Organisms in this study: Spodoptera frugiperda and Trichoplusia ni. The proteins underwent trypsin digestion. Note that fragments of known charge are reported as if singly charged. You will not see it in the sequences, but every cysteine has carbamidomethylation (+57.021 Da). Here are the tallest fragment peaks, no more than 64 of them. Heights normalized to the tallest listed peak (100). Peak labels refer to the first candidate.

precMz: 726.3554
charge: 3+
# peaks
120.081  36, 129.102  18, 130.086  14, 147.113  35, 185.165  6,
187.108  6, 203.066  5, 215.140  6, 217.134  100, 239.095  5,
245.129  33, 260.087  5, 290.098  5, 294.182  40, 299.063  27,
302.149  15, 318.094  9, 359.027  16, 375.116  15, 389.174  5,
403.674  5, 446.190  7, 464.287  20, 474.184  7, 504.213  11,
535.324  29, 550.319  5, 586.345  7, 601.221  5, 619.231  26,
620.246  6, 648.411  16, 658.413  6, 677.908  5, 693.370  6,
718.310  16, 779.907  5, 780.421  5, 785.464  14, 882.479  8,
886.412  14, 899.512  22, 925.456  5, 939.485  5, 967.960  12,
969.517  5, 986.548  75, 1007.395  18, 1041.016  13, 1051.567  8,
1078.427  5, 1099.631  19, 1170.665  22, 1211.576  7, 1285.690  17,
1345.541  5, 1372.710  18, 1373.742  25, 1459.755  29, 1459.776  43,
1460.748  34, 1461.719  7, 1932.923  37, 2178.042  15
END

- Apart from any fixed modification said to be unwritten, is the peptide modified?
  None to report.

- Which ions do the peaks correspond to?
  147.113 (y1 +K), 294.182 (y2 +F), 464.287 (y4 +GL), 535.324 (y5 +A), 648.411 (y6 +L), 785.464 (y7 +H), 899.512 (y8 +N), 986.548 (y9 +S), 1099.631 (y10 +L), 550.319 (y10²⁺), 1170.665 (y11 +A), 1285.690 (y12 +D), 1372.710 (y13 +S), 1459.755 (y14 +S), 779.907 (y15²⁺ +V), 1932.923 (y19), 245.129 (b2 +PF), 302.149 (b3 +G), 504.213 (b5 +SD), 619.231 (b6 +D), 718.310 (b7 +V), 1007.395 (b10 +SSD), 1078.427 (b11 +A), 129.102 (y1-H2O), 130.086 (y1-NH3), 882.479 (y8-NH3), 969.517 (y9-NH3), 886.412 (y17-NH3²⁺), 601.221 (b6-H2O), 217.134 (a2), 187.108 (int(VS)), 203.066 (int(SD)), 260.087 (int(GSD)), 290.098 (int(SSD)), 318.094 (int(SDD)), 375.116 (int(GSDD)), 120.081 (immonium F), 1460.748 (y14 13C)

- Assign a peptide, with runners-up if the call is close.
  - PFGSDDVSSDALSNHLAGLFK - 99%

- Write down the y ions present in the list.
  y1, y2, y4, y5, y6, y7, y8, y9, y10, y11, y12, y13, y14, y15 and y19.

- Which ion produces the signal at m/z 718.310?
  The signal at m/z 718.310 corresponds to b7, namely the first 7 residues (PFGSDDV), charge 1+.